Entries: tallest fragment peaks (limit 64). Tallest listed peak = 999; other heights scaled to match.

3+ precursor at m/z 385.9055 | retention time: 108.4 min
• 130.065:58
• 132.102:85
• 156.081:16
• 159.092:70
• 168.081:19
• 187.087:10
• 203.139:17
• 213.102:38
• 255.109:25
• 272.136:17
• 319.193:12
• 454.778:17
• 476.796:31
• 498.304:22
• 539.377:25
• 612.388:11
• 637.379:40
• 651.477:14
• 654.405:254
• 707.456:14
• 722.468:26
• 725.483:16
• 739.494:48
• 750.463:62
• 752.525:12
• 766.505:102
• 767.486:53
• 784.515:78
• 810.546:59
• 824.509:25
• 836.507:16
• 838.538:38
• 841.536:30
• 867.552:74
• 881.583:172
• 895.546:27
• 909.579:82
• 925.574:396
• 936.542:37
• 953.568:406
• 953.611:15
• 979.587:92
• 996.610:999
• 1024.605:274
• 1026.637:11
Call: DRLLRIWAL
Confidence: 0.99
Theoretical neutral mass: 1154.6924 Da; Precursor mass error: +2.0 ppm; Protein: WD repeat and SOCS box-containing protein 2 (WSB2, Q9NYS7); Taxon: Homo sapiens
Ion assignments: {"y1": 132.10, "imm(W)": 159.09, "y2": 203.14, "b2-NH3": 255.11, "b2": 272.14, "b5-NH3++": 319.19, "b4": 498.30, "internal RLLR": 539.38, "b5-NH3": 637.38, "b5": 654.41, "a6": 739.49, "b6-NH3": 750.46, "b6": 767.49, "y7-NH3": 867.55, "a7": 925.57, "b7-NH3": 936.54, "b7": 953.57, "a8": 996.61, "b8": 1024.61}

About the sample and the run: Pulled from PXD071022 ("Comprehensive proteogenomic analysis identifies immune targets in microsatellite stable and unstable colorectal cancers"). This one is from Homo sapiens. The peptides were analyzed without enzymatic digestion. The measurements were made on Orbitrap Ascend.